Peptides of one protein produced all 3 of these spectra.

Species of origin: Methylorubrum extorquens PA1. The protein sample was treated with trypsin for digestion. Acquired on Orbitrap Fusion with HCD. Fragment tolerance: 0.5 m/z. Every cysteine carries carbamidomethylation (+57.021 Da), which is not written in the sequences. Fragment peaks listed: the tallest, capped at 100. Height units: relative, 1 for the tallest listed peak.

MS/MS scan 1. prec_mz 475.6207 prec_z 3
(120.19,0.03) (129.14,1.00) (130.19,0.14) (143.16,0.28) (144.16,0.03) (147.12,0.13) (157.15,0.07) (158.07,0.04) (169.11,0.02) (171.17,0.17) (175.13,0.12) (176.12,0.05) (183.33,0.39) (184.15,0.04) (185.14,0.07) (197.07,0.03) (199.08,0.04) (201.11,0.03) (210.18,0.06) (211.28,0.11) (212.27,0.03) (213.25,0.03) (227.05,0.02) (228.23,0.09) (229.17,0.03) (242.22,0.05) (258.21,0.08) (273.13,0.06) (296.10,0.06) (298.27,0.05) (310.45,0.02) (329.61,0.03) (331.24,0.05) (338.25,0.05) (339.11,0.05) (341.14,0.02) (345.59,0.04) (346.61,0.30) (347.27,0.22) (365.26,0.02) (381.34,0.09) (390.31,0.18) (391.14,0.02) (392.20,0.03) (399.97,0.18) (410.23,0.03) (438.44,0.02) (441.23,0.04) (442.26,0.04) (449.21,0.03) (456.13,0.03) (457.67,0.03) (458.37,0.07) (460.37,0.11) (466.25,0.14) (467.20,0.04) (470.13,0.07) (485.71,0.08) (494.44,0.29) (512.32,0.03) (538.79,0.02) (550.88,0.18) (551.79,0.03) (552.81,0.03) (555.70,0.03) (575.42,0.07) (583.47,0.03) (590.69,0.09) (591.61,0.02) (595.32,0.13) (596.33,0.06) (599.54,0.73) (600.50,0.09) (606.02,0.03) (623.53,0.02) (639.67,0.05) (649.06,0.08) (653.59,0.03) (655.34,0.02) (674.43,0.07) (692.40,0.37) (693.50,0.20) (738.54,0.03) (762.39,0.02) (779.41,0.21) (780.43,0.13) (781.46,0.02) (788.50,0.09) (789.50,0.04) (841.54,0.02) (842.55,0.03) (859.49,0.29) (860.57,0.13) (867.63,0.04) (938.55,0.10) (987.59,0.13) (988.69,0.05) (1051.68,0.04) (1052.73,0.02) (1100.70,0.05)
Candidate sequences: {"KVPLKANVDEAIK": "99%"}
Peak labels: y(1) = 147.12, y(3) = 331.24, y(4) = 460.37, y(5) = 575.42, y(6) = 674.43, y(7) = 788.50, y(8) = 859.49, y(9) = 987.59, y(9)++ = 494.44, y(10) = 1100.70, y(10)++ = 550.88, y(11)++ = 599.54, y(11)+++ = 399.97, y(12)++ = 649.06, b(2) = 228.23, b(4) = 438.44, y(1)-H2O = 129.14, b(2)-NH3 = 211.28, y(7) isotope = 789.50, y(8) isotope = 860.57, y(9) isotope = 988.69

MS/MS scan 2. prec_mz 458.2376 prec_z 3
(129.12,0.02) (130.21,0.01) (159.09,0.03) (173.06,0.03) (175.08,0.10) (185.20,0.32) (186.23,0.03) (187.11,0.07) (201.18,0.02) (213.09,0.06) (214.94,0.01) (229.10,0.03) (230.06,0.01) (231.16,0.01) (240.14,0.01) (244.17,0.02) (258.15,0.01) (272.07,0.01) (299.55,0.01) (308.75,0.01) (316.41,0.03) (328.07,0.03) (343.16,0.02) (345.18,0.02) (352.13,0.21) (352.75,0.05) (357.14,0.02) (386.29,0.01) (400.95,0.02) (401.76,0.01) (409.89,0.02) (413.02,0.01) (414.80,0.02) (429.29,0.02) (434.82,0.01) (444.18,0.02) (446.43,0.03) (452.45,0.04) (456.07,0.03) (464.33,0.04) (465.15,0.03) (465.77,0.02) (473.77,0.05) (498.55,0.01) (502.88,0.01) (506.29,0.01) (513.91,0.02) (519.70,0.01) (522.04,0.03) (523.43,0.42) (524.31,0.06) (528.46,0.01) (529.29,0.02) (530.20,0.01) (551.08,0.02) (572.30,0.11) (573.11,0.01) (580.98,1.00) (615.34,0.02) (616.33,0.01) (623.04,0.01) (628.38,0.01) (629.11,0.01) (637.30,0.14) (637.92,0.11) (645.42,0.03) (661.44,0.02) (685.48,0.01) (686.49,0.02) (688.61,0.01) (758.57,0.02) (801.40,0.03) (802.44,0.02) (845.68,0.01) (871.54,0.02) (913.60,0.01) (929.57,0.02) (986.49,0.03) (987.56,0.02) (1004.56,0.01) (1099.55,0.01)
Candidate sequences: {"VIDVQDAWRDR": "99%"}
Peak labels: y(1) = 175.08, y(5)++ = 352.13, y(6)++ = 409.89, y(7)++ = 473.77, y(8)++ = 523.43, y(9)++ = 580.98, y(10)++ = 637.30, b(2) = 213.09, b(3) = 328.07, b(8)++ = 464.33, y(4)-NH3 = 615.34, a(2) = 185.20, imm W = 159.09

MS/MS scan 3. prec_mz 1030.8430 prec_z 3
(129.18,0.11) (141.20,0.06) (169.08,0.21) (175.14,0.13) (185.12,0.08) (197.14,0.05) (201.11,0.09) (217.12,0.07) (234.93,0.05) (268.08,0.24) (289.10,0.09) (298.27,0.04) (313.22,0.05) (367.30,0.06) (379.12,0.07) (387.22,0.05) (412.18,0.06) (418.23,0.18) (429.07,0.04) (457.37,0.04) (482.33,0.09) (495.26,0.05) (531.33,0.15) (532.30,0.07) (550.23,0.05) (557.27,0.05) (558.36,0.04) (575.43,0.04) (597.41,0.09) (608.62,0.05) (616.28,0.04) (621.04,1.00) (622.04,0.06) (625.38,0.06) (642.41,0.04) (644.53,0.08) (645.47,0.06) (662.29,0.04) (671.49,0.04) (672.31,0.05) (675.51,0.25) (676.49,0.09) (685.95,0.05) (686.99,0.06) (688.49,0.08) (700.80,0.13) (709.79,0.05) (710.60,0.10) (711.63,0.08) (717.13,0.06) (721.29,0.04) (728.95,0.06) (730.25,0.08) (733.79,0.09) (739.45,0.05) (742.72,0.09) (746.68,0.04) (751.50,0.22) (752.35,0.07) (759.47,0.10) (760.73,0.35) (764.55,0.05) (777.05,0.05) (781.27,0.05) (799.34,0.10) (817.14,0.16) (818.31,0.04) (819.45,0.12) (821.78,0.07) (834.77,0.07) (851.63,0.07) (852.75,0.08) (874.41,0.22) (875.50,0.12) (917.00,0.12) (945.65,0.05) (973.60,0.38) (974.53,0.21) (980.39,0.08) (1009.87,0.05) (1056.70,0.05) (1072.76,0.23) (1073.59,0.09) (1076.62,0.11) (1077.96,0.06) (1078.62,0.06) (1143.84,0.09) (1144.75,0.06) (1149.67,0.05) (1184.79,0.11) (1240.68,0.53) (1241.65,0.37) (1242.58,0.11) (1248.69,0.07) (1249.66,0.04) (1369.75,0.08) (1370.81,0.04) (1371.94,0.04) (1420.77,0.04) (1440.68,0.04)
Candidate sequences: {"KIAEDDFGSLGDTSTLAEPAVVDDLIENR": "99%"}
Peak labels: y(1) = 175.14, y(2) = 289.10, y(3) = 418.23, y(4) = 531.33, y(5) = 644.53, y(6) = 759.47, y(7) = 874.41, y(8) = 973.60, y(9) = 1072.76, y(10) = 1143.84, y(11) = 1240.68, y(11)++ = 621.04, y(12) = 1369.75, y(13) = 1440.68, b(3) = 313.22, b(5) = 557.27, b(6) = 672.31, b(7) = 819.45, b(9)++ = 482.33, b(10) = 1076.62, b(12) = 1248.69, b(13)++ = 675.51, b(16)-H2O++ = 817.14, b(18)-H2O++ = 917.00, b(15)-H2O++ or b(15)-NH3++ = 760.73, y(4) isotope = 532.30, y(7) isotope = 875.50, y(9) isotope = 1073.59, y(10) isotope = 1144.75, y(11) isotope = 1241.65, b(12) isotope = 1249.66, y(12) isotope = 1370.81

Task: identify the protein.
Acetyl-coenzyme A synthetase (acsA, A9W5V0).

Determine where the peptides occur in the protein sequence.
VIDVQDAWRDR (5-15), KVPLKANVDEAIK (194-206), KIAEDDFGSLGDTSTLAEPAVVDDLIENR (616-644).

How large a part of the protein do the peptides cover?
8% (53 of 649 residues).